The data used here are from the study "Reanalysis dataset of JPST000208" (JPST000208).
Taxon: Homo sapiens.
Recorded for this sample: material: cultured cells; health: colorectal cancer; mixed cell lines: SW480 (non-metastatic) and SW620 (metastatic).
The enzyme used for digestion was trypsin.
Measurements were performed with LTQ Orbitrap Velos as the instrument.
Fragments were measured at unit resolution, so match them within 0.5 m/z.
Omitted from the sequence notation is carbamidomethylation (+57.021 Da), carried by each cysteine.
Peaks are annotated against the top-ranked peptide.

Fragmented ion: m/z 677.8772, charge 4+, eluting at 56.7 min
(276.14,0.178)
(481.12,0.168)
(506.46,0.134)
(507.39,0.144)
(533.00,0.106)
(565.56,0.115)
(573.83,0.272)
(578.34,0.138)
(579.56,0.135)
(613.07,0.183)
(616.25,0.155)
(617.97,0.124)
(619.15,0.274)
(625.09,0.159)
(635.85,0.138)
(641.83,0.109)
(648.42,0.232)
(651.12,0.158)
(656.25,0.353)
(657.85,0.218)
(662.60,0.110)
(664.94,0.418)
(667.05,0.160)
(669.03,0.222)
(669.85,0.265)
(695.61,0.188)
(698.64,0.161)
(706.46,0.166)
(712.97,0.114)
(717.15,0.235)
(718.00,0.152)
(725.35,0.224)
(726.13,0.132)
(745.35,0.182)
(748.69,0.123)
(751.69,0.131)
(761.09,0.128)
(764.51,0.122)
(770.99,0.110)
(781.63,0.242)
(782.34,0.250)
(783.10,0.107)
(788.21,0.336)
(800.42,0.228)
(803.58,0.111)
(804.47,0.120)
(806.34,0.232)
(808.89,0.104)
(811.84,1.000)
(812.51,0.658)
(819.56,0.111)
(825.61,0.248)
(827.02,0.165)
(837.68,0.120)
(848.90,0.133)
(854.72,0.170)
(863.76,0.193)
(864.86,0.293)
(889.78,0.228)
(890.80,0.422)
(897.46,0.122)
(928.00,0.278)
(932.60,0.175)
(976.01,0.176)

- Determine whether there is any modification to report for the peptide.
  No, none to report.

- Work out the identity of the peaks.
  y4	507.39
y5	578.34
y6	706.46
y7	819.56
y8	932.60
y12^2	725.35
y14^2	863.76
y15^2	928.00
y16^3	664.94
y19^3	788.21
y20^3	811.84
b2	276.14
b9^2	573.83
b12^2	751.69

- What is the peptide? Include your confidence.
  FQAKLEHEYIQNFKILQAGFKR
Assignment confidence: 0.99